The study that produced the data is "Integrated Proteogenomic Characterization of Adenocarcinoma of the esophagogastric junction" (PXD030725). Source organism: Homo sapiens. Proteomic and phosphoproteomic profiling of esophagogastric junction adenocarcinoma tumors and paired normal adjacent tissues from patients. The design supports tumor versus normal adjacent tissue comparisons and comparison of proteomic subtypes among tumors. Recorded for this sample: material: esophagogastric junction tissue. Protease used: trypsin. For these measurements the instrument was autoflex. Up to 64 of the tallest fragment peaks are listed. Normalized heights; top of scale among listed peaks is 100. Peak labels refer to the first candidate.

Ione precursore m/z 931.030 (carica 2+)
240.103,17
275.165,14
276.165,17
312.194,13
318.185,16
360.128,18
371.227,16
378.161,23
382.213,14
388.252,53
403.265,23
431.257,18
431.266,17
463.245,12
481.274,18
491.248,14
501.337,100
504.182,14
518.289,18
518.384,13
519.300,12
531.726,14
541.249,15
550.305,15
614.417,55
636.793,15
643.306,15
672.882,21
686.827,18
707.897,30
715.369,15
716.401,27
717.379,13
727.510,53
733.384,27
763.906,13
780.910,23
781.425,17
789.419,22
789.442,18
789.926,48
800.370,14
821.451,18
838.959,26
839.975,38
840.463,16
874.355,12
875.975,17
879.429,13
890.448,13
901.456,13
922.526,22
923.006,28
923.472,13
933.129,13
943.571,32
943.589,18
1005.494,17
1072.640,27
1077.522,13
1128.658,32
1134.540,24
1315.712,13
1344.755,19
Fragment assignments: 501.337 y4, 614.417 y5, 388.252 y3, 727.510 y6, 1128.658 y10, 733.384 b7, 838.959 y15^2, 1134.540 b11, 780.910 y14-NH3^2, 403.265 a4, 789.419 y14^2, 922.526 precursor-NH3^2, 943.589 y8, 518.289 b5, 1005.494 b10, 431.266 b4, 371.227 y3-NH3, 715.369 b7-H2O, 275.165 y2, 901.456 b9-NH3
Best hit: LAVFSSQGQSELILLQK (confidence 99%)
Formula: C84H141N21O26; Source protein: eIF5-mimic protein 1 (BZW2, Q9Y6E2); Protein positions: 329-345; Organism: Homo sapiens; Order not fixed by the main ion series: L1-A2, S6-Q7, G8-Q9, Q16-K17